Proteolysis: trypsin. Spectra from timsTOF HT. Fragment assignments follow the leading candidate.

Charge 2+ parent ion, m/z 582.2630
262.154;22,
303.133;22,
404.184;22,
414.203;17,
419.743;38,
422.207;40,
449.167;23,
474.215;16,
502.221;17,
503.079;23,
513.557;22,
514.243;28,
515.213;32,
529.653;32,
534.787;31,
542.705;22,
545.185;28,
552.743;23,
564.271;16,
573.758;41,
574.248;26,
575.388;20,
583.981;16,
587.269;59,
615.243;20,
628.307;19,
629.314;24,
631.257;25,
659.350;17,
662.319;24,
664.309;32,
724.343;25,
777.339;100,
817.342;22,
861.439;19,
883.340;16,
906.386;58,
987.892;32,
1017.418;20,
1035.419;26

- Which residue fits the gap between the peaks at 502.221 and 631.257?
  A residue mass of 129.043, that of glutamate (E), matches the observed gap of 129.036.

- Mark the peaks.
  y2 262.154, y6 662.319, y7 777.339, y8 906.386, y9 1035.419, b4 502.221, b5 631.257, y9-H2O 1017.418, parent-NH3^2 573.758

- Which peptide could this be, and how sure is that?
  KEEDEAEASR (secure)

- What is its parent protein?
  Heat shock 70 kDa protein (CHGG_08262, Q2GUU2), residues 525 to 534.

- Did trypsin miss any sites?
  1, C-terminal to K1.

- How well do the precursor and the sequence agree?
  Error +1.1 ppm vs. calculated m/z 582.2624.

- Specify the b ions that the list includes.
  b4 and b5.